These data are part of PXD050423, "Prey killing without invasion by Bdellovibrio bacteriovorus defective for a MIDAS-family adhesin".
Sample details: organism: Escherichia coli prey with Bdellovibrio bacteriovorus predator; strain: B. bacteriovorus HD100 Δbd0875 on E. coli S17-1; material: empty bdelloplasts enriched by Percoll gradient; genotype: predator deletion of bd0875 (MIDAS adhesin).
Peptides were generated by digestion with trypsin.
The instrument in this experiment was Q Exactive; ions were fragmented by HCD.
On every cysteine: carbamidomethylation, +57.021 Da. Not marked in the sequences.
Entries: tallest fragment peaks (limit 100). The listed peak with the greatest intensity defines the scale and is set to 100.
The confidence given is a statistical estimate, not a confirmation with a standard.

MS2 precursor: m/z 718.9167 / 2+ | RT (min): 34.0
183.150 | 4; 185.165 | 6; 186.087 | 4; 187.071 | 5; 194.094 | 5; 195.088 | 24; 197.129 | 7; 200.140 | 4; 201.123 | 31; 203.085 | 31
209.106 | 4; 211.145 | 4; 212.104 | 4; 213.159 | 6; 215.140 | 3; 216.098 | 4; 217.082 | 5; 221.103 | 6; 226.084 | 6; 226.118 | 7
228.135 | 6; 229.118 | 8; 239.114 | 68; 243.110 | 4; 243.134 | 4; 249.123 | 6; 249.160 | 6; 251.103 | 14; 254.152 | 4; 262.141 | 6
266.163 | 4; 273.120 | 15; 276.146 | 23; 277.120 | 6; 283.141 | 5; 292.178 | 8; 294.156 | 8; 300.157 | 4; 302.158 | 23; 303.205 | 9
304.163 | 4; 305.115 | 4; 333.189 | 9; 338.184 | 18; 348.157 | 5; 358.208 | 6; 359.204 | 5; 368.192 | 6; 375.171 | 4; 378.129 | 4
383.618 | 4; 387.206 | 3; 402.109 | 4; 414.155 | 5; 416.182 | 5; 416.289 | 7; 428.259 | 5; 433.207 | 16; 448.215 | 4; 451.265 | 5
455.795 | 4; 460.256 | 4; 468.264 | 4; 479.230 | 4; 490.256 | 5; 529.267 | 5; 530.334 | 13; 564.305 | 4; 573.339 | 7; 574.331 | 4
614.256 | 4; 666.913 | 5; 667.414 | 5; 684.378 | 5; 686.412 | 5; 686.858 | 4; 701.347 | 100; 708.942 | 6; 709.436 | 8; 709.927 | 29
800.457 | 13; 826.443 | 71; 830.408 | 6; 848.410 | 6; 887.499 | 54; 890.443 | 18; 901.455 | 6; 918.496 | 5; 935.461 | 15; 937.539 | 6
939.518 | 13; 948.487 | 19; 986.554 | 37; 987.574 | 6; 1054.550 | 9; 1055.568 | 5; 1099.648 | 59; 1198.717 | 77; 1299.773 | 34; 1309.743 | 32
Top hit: HTVLVSNIIGVER
Certainty: 99%
Also possible: none
Formula: C63H109N19O19; Calculated monoisotopic mass: 1435.8147 Da; Precursor error: +2.9 ppm; Share of listed intensity explained: 31%
Ion assignments: 1198.717: y11, 239.114: b2, 1099.648: y10, 887.499: y8, 986.554: y9, 1299.773: y12, 338.184: b3, 800.457: y7, 573.339: y5, 221.103: b2-18, 451.265: b4, 686.412: y6, 460.256: y4, 304.163: y2